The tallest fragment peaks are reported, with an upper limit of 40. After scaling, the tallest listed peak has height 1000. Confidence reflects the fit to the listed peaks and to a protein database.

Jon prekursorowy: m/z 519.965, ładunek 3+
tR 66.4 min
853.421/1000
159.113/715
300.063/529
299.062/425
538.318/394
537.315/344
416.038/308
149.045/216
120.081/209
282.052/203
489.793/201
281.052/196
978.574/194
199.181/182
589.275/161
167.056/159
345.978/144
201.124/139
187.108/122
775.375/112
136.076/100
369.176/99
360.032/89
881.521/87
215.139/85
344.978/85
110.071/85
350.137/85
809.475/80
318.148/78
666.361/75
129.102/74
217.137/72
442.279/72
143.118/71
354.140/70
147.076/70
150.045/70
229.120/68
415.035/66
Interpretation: LITDHPPQLTPGIR
Probability: 90%
Competing matches: none found
Modifications: none
Calculated mass: 1556.8675 Da
Share of listed intensity explained: 12%
Bonds covered: 4 of 13
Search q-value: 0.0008
Protein: Phosphoserine phosphatase (psph, Q498V7)
Stretches of unproven order: T3-H5, P7-T10, P11-R14
Peak identities:
m/z 489.793: y9++
m/z 978.574: y9
m/z 199.181: a2
m/z 881.521: y8
m/z 110.071: imm(H)
m/z 666.361: y12++
m/z 442.279: y4

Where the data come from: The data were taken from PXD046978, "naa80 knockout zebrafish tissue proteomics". Origin (species): Danio rerio. Recorded for this sample: material: gut; genotype: wild type. The enzyme used for digestion was trypsin. Measured on Orbitrap Exploris 480 (HCD).